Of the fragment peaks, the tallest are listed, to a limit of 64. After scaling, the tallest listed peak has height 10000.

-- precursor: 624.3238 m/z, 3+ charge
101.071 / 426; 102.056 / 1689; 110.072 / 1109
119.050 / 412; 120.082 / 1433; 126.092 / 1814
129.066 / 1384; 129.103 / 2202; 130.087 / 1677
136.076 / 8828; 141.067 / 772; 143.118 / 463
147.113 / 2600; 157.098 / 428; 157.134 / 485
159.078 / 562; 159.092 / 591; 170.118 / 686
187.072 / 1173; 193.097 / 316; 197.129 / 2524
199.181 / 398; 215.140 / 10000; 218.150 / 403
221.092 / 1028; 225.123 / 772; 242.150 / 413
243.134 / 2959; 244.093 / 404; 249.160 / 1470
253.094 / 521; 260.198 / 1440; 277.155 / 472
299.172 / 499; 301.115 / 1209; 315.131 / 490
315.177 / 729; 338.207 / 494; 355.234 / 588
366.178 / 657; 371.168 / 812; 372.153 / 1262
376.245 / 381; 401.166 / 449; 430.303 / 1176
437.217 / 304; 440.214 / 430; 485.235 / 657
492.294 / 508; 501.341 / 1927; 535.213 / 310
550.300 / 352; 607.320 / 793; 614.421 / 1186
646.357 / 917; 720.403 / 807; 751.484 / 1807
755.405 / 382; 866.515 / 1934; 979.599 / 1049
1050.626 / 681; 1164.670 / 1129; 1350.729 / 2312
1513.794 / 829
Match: ADQGIIPSSEVQWELAK
Probability: 90%
Formula: C83H131N21O28
Theoretical neutral mass: 1869.9472 Da
Mass error: +1.2 ppm
Intensity explained: 19%
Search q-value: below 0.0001
Stretches of unproven order: A1-D2, I6-Q12, W13-L15
Peak identities:
101.071 / 426 (Q immonium); 102.056 / 1689 (E immonium); 110.072 / 1109 (?)
119.050 / 412 (?); 120.082 / 1433 (?); 126.092 / 1814 (?)
129.066 / 1384 (?); 129.103 / 2202 (y1-18); 130.087 / 1677 (y1-17)
136.076 / 8828 (?); 141.067 / 772 (?); 143.118 / 463 (?)
147.113 / 2600 (y1); 157.098 / 428 (?); 157.134 / 485 (?)
159.078 / 562 (a2); 159.092 / 591 (W immonium); 170.118 / 686 (?)
187.072 / 1173 (b2); 193.097 / 316 (?); 197.129 / 2524 (?)
199.181 / 398 (?); 215.140 / 10000 (?); 218.150 / 403 (y2)
221.092 / 1028 (?); 225.123 / 772 (?); 242.150 / 413 (?)
243.134 / 2959 (?); 244.093 / 404 (?); 249.160 / 1470 (?)
253.094 / 521 (?); 260.198 / 1440 (?); 277.155 / 472 (?)
299.172 / 499 (?); 301.115 / 1209 (?); 315.131 / 490 (b3)
315.177 / 729 (?); 338.207 / 494 (?); 355.234 / 588 (?)
366.178 / 657 (?); 371.168 / 812 (?); 372.153 / 1262 (b4)
376.245 / 381 (?); 401.166 / 449 (?); 430.303 / 1176 (?)
437.217 / 304 (?); 440.214 / 430 (?); 485.235 / 657 (b5)
492.294 / 508 (?); 501.341 / 1927 (?); 535.213 / 310 (?)
550.300 / 352 (?); 607.320 / 793 (?); 614.421 / 1186 (?)
646.357 / 917 (y5); 720.403 / 807 (?); 751.484 / 1807 (?)
755.405 / 382 (?); 866.515 / 1934 (?); 979.599 / 1049 (?)
1050.626 / 681 (?); 1164.670 / 1129 (?); 1350.729 / 2312 (?)
1513.794 / 829 (?)

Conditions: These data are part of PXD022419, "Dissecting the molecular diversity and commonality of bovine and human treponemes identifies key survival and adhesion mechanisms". The sample: material: cell pellet. Proteolysis: trypsin. The instrument used was Q Exactive.